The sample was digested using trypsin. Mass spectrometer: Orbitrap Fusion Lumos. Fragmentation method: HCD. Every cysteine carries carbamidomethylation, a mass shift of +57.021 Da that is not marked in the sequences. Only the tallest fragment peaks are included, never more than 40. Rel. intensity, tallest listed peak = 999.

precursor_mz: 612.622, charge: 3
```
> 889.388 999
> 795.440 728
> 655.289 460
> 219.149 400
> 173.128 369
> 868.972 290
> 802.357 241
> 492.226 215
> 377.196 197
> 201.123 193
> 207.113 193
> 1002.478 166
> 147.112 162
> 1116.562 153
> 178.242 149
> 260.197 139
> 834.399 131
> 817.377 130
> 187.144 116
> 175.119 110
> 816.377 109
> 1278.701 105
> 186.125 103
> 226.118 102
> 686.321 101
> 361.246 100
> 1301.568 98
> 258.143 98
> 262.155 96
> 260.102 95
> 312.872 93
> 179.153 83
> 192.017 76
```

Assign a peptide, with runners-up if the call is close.
TVGMLSNMISFYDMAR - 0.99

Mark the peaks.
a_2 (173.13); y_1 (175.12); b_2 (201.12); b_3 (258.14); y_3 (377.20); y_4 (492.23); y_5 (655.29); b_7-NH3 (686.32); y_6 (802.36); b_8-H2O (816.38); b_8 (834.40); y_7 (889.39); y_8 (1002.48)

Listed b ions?
b2, b3 and b8.